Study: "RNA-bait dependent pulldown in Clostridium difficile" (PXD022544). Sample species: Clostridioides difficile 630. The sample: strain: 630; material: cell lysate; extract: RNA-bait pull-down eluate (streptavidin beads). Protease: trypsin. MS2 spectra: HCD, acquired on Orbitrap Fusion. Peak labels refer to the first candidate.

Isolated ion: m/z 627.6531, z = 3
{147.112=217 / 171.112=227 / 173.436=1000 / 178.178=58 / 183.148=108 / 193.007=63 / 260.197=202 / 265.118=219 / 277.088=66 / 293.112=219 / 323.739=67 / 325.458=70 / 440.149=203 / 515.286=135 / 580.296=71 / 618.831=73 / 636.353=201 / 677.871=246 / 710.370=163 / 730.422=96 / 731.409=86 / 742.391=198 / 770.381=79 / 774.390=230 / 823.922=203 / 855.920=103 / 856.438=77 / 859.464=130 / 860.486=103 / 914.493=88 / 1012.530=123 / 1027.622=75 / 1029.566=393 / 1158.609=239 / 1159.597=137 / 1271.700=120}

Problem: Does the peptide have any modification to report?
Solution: Yes, the peptide is modified: oxidation on M5.

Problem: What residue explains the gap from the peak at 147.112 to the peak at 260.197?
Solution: The residue matching the gap of 113.085 is leucine or isoleucine (L/I), residue mass 113.084.

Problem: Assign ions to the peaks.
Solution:
y1	147.112
y2	260.197
y6	730.422
y7	859.464
y9	1029.566
y9++	515.286
y10	1158.609
y11	1271.700
y11++	636.353
y13++	774.390
y14++	855.920
b2	171.112
y9-NH3	1012.530
y13-CH4SO++	742.391
y14-CH4SO++	823.922
YEM(ox) internal	440.149

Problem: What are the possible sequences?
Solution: {"AVYEM(ox)LEGLEQRGELK": "99%"}

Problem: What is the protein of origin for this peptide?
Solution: Cysteine synthase (cysK, Q186F0), residues 47 to 62.

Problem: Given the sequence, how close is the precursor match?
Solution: m/z calculated: 627.6523. Resulting error: +1.3 ppm.

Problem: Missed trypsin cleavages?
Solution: 1, located after R12.